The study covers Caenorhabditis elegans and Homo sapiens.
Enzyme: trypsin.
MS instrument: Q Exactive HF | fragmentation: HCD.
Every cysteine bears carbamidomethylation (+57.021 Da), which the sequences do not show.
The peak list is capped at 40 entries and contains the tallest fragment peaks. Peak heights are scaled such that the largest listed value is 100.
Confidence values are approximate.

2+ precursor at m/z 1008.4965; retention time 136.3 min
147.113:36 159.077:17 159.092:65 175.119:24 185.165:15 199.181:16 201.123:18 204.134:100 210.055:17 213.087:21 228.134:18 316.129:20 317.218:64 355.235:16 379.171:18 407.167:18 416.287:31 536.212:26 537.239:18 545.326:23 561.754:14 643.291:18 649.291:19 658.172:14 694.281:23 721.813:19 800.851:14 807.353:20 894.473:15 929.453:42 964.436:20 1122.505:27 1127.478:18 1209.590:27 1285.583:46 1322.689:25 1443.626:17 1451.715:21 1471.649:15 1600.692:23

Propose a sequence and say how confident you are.
1. SAPDGHELTVDYWEVIGK	99%

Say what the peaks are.
147.113 y1
159.077 b2
159.092 immonium W
201.123 TV internal
204.134 y2
213.087 PD internal
228.134 a3
316.129 WE internal
317.218 y3
407.167 PDGH internal
416.287 y4
536.212 PDGHE internal
545.326 y5
561.754 b11^2
643.291 b12^2
649.291 PDGHEL internal
694.281 b7
800.851 b14^2
807.353 b8
894.473 y7
929.453 y16^2
1122.505 b11
1285.583 b12
1322.689 y11
1471.649 b13
1600.692 b14